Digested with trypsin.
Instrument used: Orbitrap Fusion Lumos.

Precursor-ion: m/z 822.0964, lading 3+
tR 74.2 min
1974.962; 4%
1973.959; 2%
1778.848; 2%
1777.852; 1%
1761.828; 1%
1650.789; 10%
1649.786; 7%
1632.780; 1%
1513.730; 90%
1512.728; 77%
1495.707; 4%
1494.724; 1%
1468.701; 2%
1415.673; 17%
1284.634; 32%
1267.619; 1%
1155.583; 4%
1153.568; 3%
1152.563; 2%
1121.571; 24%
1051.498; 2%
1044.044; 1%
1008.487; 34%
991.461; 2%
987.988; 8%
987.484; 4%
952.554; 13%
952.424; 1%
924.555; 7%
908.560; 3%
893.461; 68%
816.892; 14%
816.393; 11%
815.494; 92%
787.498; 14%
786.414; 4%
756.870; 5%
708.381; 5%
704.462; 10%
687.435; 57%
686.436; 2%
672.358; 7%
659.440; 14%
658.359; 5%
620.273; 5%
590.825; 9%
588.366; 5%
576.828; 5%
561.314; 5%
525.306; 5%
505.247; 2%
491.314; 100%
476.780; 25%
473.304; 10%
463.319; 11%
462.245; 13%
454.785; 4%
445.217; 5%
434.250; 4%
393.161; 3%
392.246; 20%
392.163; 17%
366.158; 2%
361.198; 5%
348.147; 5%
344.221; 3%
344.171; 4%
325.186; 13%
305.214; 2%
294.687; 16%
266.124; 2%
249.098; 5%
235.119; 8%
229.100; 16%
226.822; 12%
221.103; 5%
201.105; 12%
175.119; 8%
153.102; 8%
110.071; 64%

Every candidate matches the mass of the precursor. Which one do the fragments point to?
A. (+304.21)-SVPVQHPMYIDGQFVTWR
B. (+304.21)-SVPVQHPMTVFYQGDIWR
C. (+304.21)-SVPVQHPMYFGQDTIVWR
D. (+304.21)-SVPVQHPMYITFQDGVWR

A, namely (+304.21)-SVPVQHPMYIDGQFVTWR.

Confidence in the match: near certain
Fragment matches: 491.314 b2; 815.494 b5; 1513.730 y12 13C; 1512.728 y12; 893.461 y7; 110.071 imm H; 687.435 b4; 1008.487 y8; 1284.634 y10; 476.780 b6^2; 1121.571 y9; 392.246 b1; 1415.673 y11; 392.163 internal PMY; 229.100 internal PM; 659.440 a4; 787.498 a5; 816.892 y13-H2O^2 13C; 325.186 internal PVQ; 462.245 y3; 952.554 b6; 201.105 internal PM-CO; 816.393 y13-H2O^2; 463.319 a2; 1650.789 y13 13C; 473.304 b2-H2O; 590.825 b8^2; 235.119 internal HP; 987.988 y16^2 13C; 175.119 y1; 672.358 b9^2; 1649.786 y13; 924.555 a6; 588.366 b3; 561.314 y4; 708.381 y5; 620.273 internal PMYID; 361.198 y2; 525.306 b7^2; 756.870 y12^2; 445.217 y3-NH3; 344.171 y2-NH3; 1974.962 y16 13C; 1495.707 y12-NH3; 786.414 b11^2; 987.484 y16^2; 266.124 internal QH; 991.461 y8-NH3; 505.247 internal PMYI; 305.214 cleaved tag; 1778.848 y14 13C; 1973.959 y16; 366.158 internal HPM; 1494.724 y12-H2O; 1267.619 y10-NH3; 1777.852 y14